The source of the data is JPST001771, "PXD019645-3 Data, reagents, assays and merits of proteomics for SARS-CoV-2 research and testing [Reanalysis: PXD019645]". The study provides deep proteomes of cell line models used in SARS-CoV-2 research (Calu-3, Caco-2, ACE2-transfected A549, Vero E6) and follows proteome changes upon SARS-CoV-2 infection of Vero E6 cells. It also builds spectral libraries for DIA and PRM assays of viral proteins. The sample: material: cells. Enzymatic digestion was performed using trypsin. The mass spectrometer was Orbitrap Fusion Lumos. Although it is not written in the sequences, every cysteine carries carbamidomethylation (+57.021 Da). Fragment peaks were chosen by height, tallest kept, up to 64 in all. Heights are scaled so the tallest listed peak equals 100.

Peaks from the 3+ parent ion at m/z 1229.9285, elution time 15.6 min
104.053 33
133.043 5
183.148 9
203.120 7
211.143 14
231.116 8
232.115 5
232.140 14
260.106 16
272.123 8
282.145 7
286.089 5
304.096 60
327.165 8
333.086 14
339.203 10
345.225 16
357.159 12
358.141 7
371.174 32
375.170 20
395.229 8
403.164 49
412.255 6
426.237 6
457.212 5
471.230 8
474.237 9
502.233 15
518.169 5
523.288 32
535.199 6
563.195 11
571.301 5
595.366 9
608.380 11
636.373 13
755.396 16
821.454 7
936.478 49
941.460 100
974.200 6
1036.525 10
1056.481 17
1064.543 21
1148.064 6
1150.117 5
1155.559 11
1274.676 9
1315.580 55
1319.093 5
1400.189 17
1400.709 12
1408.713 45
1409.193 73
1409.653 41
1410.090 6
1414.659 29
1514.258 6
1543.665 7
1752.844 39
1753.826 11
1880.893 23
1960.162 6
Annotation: y2 +GR (232.140), y3 +L (345.225), y5 +HI (595.366), y6 +C (755.396), y8 +GE (941.460), y8++ (471.230), y9 +D (1056.481), y10 +V (1155.559), y11 +C (1315.580), y12 +V (1414.659), y15 +PLQ (1752.844), y17 +GA (1880.893), b3 +GDM (304.096), b4 +V (403.164), b5 +V (502.233), y26-NH3++ (1400.189), b3-H2O (286.089), a4 (375.170), a5 (474.237), int(PL-CO) (183.148), int(MV-CO) (203.120), int(PL) (211.143), int(MV) (231.116), int(VC) (260.106), int(VDG) (272.123), int(PPS) (282.145), int(PLQ) (339.203), int(VCP) (357.159), int(CPL) (371.174), int(LPPS) (395.229), int(LQLG) (412.255), int(PSLQ) (426.237), int(PPSLQ) (523.288), int(PPSLQL) (636.373), M immonium (104.053), C(cam) immonium (133.043)
Best hit: GDMVVCPLPPSLQLGQDGAPLQVCVDGECHILGR - strong, 90%
Modifications: only the fixed ones
Elemental formula: C156H255N45O50S4
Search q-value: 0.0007
Neutral mass: 3686.764 Da
Stretches of unproven order: G1-M3, C6-D17, G18-A19, P20-Q22, G27-E28, H30-I31, G33-R34